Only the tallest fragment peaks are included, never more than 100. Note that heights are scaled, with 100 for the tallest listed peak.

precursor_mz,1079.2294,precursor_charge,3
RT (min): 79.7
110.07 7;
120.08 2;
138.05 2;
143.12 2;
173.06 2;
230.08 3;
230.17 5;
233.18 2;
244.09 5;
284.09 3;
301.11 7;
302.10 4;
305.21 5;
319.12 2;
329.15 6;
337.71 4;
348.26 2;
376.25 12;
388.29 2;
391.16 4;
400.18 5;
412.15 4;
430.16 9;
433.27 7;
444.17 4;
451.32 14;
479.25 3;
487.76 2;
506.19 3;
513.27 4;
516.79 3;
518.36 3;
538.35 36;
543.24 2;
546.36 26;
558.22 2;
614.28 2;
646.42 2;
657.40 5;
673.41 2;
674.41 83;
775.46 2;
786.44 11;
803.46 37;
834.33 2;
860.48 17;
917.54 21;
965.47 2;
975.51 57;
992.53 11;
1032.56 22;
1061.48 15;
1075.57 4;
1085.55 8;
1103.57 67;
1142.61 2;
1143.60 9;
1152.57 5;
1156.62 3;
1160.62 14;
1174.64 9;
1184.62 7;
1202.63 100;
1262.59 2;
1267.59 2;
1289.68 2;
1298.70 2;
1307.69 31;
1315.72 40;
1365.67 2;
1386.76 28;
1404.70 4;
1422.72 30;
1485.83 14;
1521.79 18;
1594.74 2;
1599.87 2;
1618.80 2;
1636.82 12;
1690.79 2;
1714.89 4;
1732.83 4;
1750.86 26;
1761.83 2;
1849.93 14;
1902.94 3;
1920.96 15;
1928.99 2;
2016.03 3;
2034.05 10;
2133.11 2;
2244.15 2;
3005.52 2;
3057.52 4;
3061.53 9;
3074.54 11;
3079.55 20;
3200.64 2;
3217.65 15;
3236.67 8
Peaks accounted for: 451.32 = y1; 538.35 = y2; 917.54 = y5; 1032.56 = y6; 516.79 = y6++; 1160.62 = y7; 1307.69 = y8; 1422.72 = y9; 1521.79 = y10; 1636.82 = y11; 1750.86 = y12; 1849.93 = y13; 1920.96 = y14; 2034.05 = y15; 2133.11 = y16; 376.25 = b1; 433.27 = b2; 546.36 = b3; 674.41 = b4; 803.46 = b5; 860.48 = b6; 975.51 = b7; 1103.57 = b8; 1202.63 = b9; 1315.72 = b10; 1386.76 = b11; 1485.83 = b12; 1599.87 = b13; 1714.89 = b14; 1928.99 = b16; 657.40 = y3-H2O; 786.44 = y4-H2O; 1142.61 = y7-H2O; 1143.60 = y7-NH3; 1289.68 = y8-H2O; 1404.70 = y9-H2O; 1618.80 = y11-H2O; 1732.83 = y12-H2O; 1902.94 = y14-H2O; 2016.03 = y15-H2O; 2244.15 = y17-NH3; 1085.55 = b8-H2O; 1184.62 = b9-H2O; 1298.70 = b10-NH3; 348.26 = a1; 518.36 = a3; 646.42 = a4; 775.46 = a5; 1075.57 = a8; 1174.64 = a9; 173.06 = internal-GD; 230.08 = internal-ND; 244.09 = internal-DQ; 284.09 = internal-EGD-H2O; 301.11 = internal-GDQ; 302.10 = internal-EGD; 329.15 = internal-VND; 391.16 = internal-DFQ; 400.18 = internal-GDQV; 430.16 = internal-QEGD; 444.17 = internal-NDVD; 506.19 = internal-DFQD; 110.07 = immonium H; 120.08 = immonium F; 305.21 = intact tag
Possible peptides:
- (tmtpro)-AGLQEGDQVLAVNDVDFQDIEHSK(tmtpro) [very high]
Chemical formula: C128[13C]14H225N33[15N]4O48
Theoretical neutral mass: 3234.6654 Da
Precursor error: +0.3 ppm
Share of listed intensity explained: 85%
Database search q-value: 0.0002
Source protein: PDZ domain-containing protein 11 (Pdzd11, A6IQ85)
Residues: 86-109
Species: Rattus norvegicus
Order not fixed by the main ion series: I20-H22

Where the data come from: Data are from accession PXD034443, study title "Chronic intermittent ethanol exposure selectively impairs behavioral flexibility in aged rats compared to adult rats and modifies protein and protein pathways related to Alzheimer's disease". Sample source (organism): Rattus norvegicus. The sample: material: hippocampus; time: young adult (8 weeks old at start); tmt mix: ethanol gavage and water gavage rats; fraction: 14. The peptides come from proteins digested with trypsin. Analysis was carried out on Q Exactive HF.